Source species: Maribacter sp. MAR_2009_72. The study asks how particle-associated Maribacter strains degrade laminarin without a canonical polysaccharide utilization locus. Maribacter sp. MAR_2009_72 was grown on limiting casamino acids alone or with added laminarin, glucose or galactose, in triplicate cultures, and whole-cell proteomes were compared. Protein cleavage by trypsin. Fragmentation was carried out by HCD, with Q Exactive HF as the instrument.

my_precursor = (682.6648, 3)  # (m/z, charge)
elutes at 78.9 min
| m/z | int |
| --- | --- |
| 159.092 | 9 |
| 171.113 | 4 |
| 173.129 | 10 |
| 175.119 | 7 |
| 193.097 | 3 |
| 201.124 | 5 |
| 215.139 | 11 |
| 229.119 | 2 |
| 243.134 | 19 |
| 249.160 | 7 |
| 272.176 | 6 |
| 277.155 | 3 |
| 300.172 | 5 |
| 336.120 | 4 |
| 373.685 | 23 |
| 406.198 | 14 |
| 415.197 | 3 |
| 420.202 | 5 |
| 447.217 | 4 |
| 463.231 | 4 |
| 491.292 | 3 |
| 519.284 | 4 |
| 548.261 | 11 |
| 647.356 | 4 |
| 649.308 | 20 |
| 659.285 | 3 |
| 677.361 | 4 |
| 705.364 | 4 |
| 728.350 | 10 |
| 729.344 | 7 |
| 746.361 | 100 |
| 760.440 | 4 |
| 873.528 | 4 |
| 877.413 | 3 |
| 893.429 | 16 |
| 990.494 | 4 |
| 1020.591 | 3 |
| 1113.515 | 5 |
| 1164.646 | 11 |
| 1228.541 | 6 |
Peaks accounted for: 159.092: Imm-W | 175.119: y1 | 201.124: int(LD-CO) | 215.139: a2 | 229.119: int(LD) | 243.134: b2 | 249.160: int(YI-CO) | 272.176: int(IW-CO) | 277.155: int(YI) | 300.172: int(IW) | 336.120: int(DGY) | 373.685: y6 2+ | 406.198: b3 | 415.197: int(WLD) | 420.202: y3 | 447.217: y7 2+ | 463.231: int(YIW) | 519.284: b4 | 548.261: y4 | 649.308: y5 | 677.361: a5 | 705.364: b5 | 728.350: y6-H2O | 746.361: y6 | 893.429: y7 | 990.494: b8 | 1113.515: y9 | 1228.541: y10
Assignment: LEYIWLDGYFPTQNMR
Estimated confidence: 99%
PTMs: none
Precursor mass error: +0.4 ppm
Explained intensity: 84%
Precursor neutral mass: 2044.973 Da
Residues the ladder does not order: L1-E2, N14-M15